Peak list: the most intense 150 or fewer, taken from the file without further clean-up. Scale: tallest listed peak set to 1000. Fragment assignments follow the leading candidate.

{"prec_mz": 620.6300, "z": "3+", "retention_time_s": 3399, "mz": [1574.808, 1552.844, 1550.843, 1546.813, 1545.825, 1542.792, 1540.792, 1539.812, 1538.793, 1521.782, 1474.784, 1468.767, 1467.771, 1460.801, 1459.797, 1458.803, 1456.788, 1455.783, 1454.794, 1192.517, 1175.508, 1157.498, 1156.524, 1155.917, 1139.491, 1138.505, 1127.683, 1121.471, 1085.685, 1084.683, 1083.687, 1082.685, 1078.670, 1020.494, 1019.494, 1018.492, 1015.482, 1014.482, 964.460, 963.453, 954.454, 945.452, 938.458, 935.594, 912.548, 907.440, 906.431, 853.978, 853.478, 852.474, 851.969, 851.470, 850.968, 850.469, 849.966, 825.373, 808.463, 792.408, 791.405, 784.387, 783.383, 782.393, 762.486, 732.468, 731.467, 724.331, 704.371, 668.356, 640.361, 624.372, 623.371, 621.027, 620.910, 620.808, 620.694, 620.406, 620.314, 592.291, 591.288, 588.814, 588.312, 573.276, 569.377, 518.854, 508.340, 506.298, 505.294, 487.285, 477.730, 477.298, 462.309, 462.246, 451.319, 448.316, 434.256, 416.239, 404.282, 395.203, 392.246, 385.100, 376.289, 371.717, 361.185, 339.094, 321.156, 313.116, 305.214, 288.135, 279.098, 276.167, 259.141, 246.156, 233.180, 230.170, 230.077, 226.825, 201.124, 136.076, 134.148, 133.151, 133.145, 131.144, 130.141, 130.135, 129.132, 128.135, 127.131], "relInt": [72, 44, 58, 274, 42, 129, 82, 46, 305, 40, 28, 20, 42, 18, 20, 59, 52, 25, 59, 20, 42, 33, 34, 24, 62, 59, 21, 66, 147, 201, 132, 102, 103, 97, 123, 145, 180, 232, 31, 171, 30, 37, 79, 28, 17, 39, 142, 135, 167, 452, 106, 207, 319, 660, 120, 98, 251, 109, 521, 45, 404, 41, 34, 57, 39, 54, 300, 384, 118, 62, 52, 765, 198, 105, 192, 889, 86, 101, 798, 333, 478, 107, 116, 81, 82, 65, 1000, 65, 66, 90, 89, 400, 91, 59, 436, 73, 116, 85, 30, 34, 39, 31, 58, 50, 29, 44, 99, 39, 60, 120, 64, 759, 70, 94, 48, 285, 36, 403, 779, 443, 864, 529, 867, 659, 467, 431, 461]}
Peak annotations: 127.131: tag reporter | 128.135: tag reporter | 129.132: tag reporter | 130.135: tag reporter | 130.141: tag reporter | 131.144: tag reporter | 133.145: tag reporter | 133.151: tag reporter | 134.148: tag reporter | 136.076: Imm-Y | 201.124: internal-SI | 230.077: internal-DN | 259.141: y2-NH3 | 276.167: y2 | 279.098: internal-YD | 288.135: internal-WT | 305.214: whole tag | 434.256: b1 | 462.246: y3 | 477.298: a2 | 487.285: b2-H2O | 505.294: b2 | 506.298: b2 isotope | 573.276: y4-H2O | 591.288: y4 | 592.291: y4 isotope | 640.361: a3 | 668.356: b3 | 704.371: y5 | 783.383: b4 | 784.387: b4 isotope | 791.405: y6 | 792.408: y6 isotope | 906.431: y7 | 907.440: y7 isotope | 954.454: b6 | 963.453: y8 | 964.460: y8 isotope | 1138.505: b8-H2O | 1139.491: b8-NH3 | 1192.517: y10
Putative peptide: [TMTpro]-EAYDNGDSIEWTR
Confidence in the match: 0.99
Runners-up: -
Mods: a TMTpro tag on the N-terminus | Mass error: +1.3 ppm | Share of listed intensity explained: 51% | Bond coverage: 11 of 12 | From protein: Cytochrome c3 (Bd1607, Q6MMM0) | Species: Bdellovibrio bacteriovorus | Observed mass: 1858.868 Da | Residues the ladder does not order: T12-R13
Probable second peptide in the scan: [TMTpro]-SK[TMTpro]VITFSEDAR, 3+, precursor 621.03. Ions: 246.156: y2 | 361.185: y3 | 724.331: y6 | 825.373: y7 | 938.458: y8

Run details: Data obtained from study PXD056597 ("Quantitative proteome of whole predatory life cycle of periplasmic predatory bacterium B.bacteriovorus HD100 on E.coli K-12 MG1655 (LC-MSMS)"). The material is from Bdellovibrio bacteriovorus HD100. Recorded for this sample: strain: HD100 and K-12 MG1655; material: cell pellet; genotype: wild type; medium: Ca/HEPES buffer. Peptides were produced with trypsin as the protease. Recorded on Orbitrap Fusion Lumos.